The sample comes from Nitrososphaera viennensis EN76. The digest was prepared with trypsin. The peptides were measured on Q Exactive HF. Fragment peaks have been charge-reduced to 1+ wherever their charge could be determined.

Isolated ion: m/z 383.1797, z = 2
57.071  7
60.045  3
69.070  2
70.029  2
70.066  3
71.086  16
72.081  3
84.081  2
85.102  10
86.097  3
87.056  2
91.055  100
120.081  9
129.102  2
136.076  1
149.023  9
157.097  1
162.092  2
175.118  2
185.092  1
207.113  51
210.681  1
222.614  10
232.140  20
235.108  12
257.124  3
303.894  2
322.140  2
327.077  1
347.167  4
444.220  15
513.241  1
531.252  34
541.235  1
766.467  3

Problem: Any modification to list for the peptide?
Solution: No.

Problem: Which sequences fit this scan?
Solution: SFSPDGR
Confidence: almost certain, 99%

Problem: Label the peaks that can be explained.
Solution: 60.045 [a1]; 70.066 [imm. P]; 120.081 [imm. F]; 157.097 [int(SP-CO)]; 175.118 [y1]; 185.092 [int(SP)]; 207.113 [a2]; 222.614 [y4^2+]; 232.140 [y2]; 235.108 [b2]; 257.124 [y5-H2O^2+]; 322.140 [b3]; 347.167 [y3]; 444.220 [y4]; 513.241 [y5-H2O]; 531.252 [y5]